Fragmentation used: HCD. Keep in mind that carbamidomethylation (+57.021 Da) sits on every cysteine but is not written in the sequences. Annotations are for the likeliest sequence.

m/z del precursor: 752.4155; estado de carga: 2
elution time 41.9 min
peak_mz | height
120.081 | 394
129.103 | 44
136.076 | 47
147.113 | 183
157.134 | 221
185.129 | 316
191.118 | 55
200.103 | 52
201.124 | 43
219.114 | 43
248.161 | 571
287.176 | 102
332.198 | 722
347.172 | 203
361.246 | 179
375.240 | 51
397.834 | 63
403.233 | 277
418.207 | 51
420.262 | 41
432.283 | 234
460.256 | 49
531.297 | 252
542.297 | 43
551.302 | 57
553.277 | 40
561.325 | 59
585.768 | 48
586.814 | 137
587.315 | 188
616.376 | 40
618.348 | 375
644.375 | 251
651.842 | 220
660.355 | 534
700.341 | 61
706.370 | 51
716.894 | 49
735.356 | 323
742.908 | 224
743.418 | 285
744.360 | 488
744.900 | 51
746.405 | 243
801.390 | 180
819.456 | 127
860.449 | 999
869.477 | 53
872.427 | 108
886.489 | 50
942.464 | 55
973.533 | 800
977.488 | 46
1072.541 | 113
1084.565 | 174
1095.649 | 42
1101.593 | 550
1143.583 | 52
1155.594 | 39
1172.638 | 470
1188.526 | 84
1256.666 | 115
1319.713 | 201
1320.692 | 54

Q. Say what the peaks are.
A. y8 at 860.45 | y9 at 973.53 | b3 at 332.20 | y2 at 248.16 | y10 at 1101.59 | y12^2 at 660.36 | y11 at 1172.64 | immonium F at 120.08 | y6 at 618.35 | b2 at 185.13 | b4 at 403.23 | b5 at 531.30 | b6 at 644.38 | y7 at 746.41 | y4 at 432.28 | a2 at 157.13 | y12-NH3^2 at 651.84 | int. FAQ at 347.17 | y11^2 M+1 at 587.32 | y1 at 147.11 | y3 at 361.25 | y10-NH3 at 1084.57 | y11^2 at 586.81 | b12 at 1256.67 | b10 at 1072.54 | y5 at 561.33 | y10^2 at 551.30 | int. FA-CO at 191.12 | b11 at 1143.58 | int. AQ at 200.10 | a4 at 375.24 | b8 at 886.49 | int. LFAQ at 460.26 | y13^2 at 716.89 | y1-H2O at 129.10 | y10-H2O^2 at 542.30 | int. FA at 219.11 | y11-NH3 at 1155.59

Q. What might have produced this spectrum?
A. ALFAQLNQGEAITK
Reliability: 99%
Runners-up: -

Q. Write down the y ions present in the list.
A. y1, y2, y3, y4, y5, y6, y7, y8, y9, y10, y11, y12 and y13.